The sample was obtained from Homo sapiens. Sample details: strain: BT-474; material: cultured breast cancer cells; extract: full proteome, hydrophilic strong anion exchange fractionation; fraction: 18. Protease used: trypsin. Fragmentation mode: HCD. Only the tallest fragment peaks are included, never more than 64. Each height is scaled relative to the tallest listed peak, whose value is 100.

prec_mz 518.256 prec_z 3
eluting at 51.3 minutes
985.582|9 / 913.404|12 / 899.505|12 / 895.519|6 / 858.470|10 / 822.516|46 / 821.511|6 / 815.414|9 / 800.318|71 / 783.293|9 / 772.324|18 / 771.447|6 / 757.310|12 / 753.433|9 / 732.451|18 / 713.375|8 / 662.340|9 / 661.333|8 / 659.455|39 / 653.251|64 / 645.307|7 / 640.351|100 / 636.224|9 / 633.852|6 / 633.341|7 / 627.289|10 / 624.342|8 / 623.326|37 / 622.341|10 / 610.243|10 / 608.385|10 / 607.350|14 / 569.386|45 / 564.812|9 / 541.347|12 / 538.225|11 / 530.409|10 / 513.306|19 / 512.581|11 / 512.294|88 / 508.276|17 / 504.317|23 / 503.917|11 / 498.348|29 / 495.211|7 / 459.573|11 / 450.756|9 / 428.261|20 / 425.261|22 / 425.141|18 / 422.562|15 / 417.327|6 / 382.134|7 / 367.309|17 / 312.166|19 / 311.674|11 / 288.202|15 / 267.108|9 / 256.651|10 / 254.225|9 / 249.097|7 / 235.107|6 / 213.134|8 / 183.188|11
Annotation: 288.20 -> y(2) +LR; 425.26 -> y(3) +H; 213.13 -> y(3)^2; 512.29 -> y(4) +S; 256.65 -> y(4)^2; 640.35 -> y(5) +Q; 753.43 -> y(6) +I; 450.76 -> y(7)^2 +F; 564.81 -> y(9)^2 +LD; 633.34 -> y(10)^2 +H; 422.56 -> y(10)^3; 425.14 -> b(3) +[Carbamyl]-DEH; 538.23 -> b(4) +L; 653.25 -> b(5) +D; 800.32 -> b(6) +F; 913.40 -> b(7) +I; 622.34 -> y(5)-18; 623.33 -> y(5)-17; 311.67 -> y(5)-18^2; 312.17 -> y(5)-17^2; 772.32 -> a(6); 512.58 -> precursor-17^3; 249.10 -> int. EH-18; 267.11 -> int. EH
Top hit: [Carbamyl]-DEHLDFIQSHLR
Match confidence: 0.99
Elemental formula: C67H101N21O22
Protein match: Cytoplasmic dynein 1 light intermediate chain 2 (DYNC1LI2, O43237)
Precursor neutral mass: 1551.746 Da
Order not fixed by the main ion series: D1-E2, L11-R12